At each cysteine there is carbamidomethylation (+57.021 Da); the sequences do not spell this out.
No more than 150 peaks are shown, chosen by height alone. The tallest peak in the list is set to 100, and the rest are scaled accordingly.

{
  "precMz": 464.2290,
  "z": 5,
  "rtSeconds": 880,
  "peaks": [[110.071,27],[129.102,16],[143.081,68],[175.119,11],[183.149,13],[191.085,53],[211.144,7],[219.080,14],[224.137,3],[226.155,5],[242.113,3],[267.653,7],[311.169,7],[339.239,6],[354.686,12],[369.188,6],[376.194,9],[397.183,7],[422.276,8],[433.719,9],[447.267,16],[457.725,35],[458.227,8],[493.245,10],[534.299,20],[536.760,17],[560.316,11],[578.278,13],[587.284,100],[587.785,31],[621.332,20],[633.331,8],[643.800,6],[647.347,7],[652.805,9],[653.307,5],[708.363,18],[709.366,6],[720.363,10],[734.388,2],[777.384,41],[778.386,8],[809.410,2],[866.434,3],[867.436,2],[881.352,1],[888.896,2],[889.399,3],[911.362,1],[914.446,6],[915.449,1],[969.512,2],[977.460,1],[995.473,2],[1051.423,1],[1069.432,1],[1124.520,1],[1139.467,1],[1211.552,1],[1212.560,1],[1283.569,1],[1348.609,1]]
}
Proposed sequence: KPLTTSGFHHSEEGTSSSGSKR (confidence 0.99)
Modifications: none; Elemental formula: C96H153N31O36; Calculated mass: 2316.1095 Da; Precursor error: -0.4 ppm; Matched intensity: 27%; Cleavages seen: 14 of 21; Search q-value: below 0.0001; From protein: Centrosomal protein of 170 kDa (CEP170, Q5SW79); Residues: 561-582; Taxon: Homo sapiens; Residues the ladder does not order: K1-P2, S6-H9, G19-K21
Fragment annotation: [(110.07, "Imm-H"), (175.12, "y1"), (224.14, "y4++"), (226.16, "b2"), (267.65, "y5++"), (311.17, "y6++"), (339.24, "b3"), (354.69, "y7++"), (422.28, "b4-H2O"), (433.72, "y9++"), (447.27, "y4"), (534.30, "y5"), (621.33, "y6"), (708.36, "y7"), (709.37, "y7 13C"), (809.41, "y8"), (866.43, "y9"), (867.44, "y9 13C"), (888.90, "y17++"), (889.40, "y17++ 13C"), (969.51, "b9"), (977.46, "y10-H2O"), (995.47, "y10"), (1124.52, "y11"), (1211.55, "y12"), (1212.56, "y12 13C"), (1348.61, "y13")]

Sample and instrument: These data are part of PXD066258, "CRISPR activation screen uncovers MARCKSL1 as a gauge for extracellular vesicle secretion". Biological source: Homo sapiens. Digestion protease: trypsin. The fragmentation method was HCD.